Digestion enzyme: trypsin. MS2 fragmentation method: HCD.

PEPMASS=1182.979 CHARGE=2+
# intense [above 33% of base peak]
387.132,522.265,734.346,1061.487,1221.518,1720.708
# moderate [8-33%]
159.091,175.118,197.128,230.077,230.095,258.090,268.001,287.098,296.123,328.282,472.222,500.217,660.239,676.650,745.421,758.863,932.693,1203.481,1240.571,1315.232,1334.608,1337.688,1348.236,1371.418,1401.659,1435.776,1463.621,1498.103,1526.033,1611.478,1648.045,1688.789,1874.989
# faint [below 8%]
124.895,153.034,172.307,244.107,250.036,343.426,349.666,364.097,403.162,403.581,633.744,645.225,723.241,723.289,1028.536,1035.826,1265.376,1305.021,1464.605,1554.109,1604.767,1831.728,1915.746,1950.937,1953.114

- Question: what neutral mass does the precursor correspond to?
  2363.943 Da, where the mass equals 2 times (m/z − 1.00728).

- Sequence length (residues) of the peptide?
  Length: 20 residues.

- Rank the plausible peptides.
  (carb)-GEGWGDPC(cam)ELC(cam)PTEPDEAFR [0.99]

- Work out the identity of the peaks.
  175.12 y1 | 522.27 y4 | 734.35 y6 | 1061.49 y9 | 1221.52 y10 | 1334.61 y11 | 230.08 b2 | 287.10 b3 | 645.23 b6 | 230.10 int PC(cam)-CO | 244.11 int GW | 258.09 int PC(cam) | 387.13 int PC(cam)E | 403.16 int C(cam)EL | 472.22 int LC(cam)PT | 500.22 int PC(cam)EL | 159.09 immonium W

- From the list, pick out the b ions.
  b2, b3 and b6.

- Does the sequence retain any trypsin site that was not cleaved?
  Zero.